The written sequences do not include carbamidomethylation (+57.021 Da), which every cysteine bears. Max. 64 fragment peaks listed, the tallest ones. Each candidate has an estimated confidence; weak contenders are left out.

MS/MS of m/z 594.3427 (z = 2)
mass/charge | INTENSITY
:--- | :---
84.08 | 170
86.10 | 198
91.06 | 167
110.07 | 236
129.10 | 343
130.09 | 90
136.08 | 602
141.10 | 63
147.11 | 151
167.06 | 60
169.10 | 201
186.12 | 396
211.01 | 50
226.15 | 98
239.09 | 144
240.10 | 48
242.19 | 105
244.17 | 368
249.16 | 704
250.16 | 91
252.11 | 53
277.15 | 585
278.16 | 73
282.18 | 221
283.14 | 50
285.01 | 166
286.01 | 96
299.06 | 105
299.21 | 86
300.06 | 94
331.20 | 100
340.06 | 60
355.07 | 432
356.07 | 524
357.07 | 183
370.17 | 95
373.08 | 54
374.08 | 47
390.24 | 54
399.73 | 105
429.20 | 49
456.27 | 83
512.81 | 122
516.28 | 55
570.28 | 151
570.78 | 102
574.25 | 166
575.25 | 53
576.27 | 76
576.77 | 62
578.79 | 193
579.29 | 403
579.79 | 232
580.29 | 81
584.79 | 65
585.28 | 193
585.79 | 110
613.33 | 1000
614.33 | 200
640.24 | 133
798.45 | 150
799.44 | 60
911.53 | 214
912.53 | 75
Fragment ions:
| m/z | ion |
|---|---|
| 147.11 | y1 |
| 516.28 | y8++ |
| 244.17 | b2 |
| 613.33 | b5 |
| 226.15 | b2-H2O |
| 340.06 | b3-NH3 |
| 129.10 | a1 or y1-H2O |
| 585.28 | p-H2O++ |
| 86.10 | imm. L/I |
| 614.33 | b5 iso1 |
Match: [Acetyl]-NSLKKWLEK
Confidence in the match: likely
Neutral mass: 1186.671 Da

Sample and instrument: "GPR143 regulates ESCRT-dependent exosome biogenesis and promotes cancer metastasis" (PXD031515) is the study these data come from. In terms of species, the sample is from Homo sapiens. Measured on Q Exactive. Fragment m/z values are accurate only to about 0.5.